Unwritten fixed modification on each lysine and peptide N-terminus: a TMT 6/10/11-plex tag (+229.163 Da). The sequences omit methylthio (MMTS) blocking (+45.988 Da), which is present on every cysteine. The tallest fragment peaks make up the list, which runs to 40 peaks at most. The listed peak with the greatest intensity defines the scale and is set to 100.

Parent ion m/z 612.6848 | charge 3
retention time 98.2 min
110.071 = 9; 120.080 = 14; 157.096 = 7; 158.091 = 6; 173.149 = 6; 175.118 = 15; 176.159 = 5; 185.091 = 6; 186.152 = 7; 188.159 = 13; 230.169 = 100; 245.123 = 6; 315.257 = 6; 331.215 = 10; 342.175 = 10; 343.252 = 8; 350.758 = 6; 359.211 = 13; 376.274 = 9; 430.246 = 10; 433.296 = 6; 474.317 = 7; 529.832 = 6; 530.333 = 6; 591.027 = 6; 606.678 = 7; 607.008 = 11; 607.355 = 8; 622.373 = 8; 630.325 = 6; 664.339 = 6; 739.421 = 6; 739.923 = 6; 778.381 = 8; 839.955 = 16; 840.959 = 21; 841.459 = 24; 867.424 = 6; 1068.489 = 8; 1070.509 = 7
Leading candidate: LKQTENAFSPSR (0.90)
Modifications: only the fixed ones
Chemical formula: C75[13C]8H136N20[15N]2O24
Explained intensity: 53%
Bond coverage: 7 of 11
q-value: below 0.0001
Fragment matches:
110.071 = 9 [n/a]; 120.080 = 14 [immonium F]; 157.096 = 7 [n/a]; 158.091 = 6 [y1-NH3]; 173.149 = 6 [n/a]; 175.118 = 15 [y1]; 176.159 = 5 [n/a]; 185.091 = 6 [n/a]; 186.152 = 7 [n/a]; 188.159 = 13 [n/a]; 230.169 = 100 [cleaved tag]; 245.123 = 6 [y2-NH3]; 315.257 = 6 [a1]; 331.215 = 10 [n/a]; 342.175 = 10 [y3-NH3]; 343.252 = 8 [b1]; 350.758 = 6 [b2 2+]; 359.211 = 13 [n/a]; 376.274 = 9 [n/a]; 430.246 = 10 [n/a]; 433.296 = 6 [n/a]; 474.317 = 7 [n/a]; 529.832 = 6 [b5 2+]; 530.333 = 6 [b5 2+ isotope]; 591.027 = 6 [n/a]; 606.678 = 7 [prec-H2O 3+]; 607.008 = 11 [prec-NH3 3+]; 607.355 = 8 [n/a]; 622.373 = 8 [b7 2+]; 630.325 = 6 [n/a]; 664.339 = 6 [y6]; 739.421 = 6 [b9 2+]; 739.923 = 6 [b9 2+ isotope]; 778.381 = 8 [y7]; 839.955 = 16 [n/a]; 840.959 = 21 [n/a]; 841.459 = 24 [n/a]; 867.424 = 6 [n/a]; 1068.489 = 8 [n/a]; 1070.509 = 7 [n/a]

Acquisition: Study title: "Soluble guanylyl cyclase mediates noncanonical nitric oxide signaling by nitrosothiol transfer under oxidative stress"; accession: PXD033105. Species in the dataset: Mus musculus and Rattus norvegicus. The peptides come from proteins digested with trypsin. The mass spectrometer was Q Exactive HF.